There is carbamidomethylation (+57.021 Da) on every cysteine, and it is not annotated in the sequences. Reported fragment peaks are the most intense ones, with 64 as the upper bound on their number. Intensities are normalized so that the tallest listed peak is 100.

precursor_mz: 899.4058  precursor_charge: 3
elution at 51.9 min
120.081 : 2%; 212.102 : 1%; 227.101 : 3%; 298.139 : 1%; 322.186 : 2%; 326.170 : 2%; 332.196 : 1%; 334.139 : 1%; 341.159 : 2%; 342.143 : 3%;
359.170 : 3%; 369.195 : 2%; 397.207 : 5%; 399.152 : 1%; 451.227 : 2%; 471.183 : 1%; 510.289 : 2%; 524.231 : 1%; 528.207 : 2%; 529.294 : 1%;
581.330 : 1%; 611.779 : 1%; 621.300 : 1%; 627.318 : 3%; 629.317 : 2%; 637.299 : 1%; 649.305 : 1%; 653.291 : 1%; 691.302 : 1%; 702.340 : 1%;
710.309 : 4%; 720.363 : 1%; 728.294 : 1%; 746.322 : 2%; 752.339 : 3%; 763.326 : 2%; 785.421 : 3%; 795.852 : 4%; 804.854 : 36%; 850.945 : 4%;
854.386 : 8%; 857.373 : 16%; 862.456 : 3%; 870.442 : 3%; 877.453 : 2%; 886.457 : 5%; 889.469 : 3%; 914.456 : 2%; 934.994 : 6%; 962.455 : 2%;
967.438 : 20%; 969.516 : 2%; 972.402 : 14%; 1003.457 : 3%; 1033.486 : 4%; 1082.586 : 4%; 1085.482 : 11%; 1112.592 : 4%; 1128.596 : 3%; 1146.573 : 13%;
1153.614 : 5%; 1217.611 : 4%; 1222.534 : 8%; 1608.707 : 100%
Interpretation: NPFEGFAPEVPMGTHLDFGSDEFR
Confidence: very strong, 99%
Theoretical neutral mass: 2695.2013 Da; Matched intensity: 69%; Bond coverage: 13 of 23; Stretches of unproven order: N1-P2, E4-A7, P8-E9, P11-T14, S20-D21, F23-R24
Fragment ions: 1608.707 -> y14+, 804.854 -> y14++, 967.438 -> y17++, 857.373 -> y7+, 972.402 -> y8+, 1085.482 -> y9+, 1222.534 -> y10+, 854.386 -> y15++, 795.852 -> y14-H2O++, 710.309 -> y6+, 359.170 -> b3+, 342.143 -> b3-NH3+, 227.101 -> PE internal, 322.186 -> y2+, 326.170 -> PEV internal, 451.227 -> y3+, 341.159 -> b3-H2O+, 528.207 -> b5-NH3+, 120.081 -> immonium F, 653.291 -> y5+, 611.779 -> y10++, 334.139 -> FEG internal, 298.139 -> APE internal, 212.102 -> b2+, 471.183 -> b4-NH3+
Probable co-eluting peptide: ALFM(+15.99)TALM(+15.99)TGFAIYSK [z=2] - 332.196 -> b3+, 397.207 -> y3+, 510.289 -> y4+, 581.330 -> y5+, 785.421 -> y7+, 1217.611 -> y11+

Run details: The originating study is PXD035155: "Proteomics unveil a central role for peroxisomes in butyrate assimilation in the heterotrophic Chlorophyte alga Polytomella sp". The origin of the sample is Polytomella sp. SAG 198.80. Sample conditions: strain: SAG 198.80; material: cells; medium: HBP medium with butyrate (1 gC/L); time: exponential growth phase. Digest: trypsin. Mass spectrometer used: Q Exactive HF.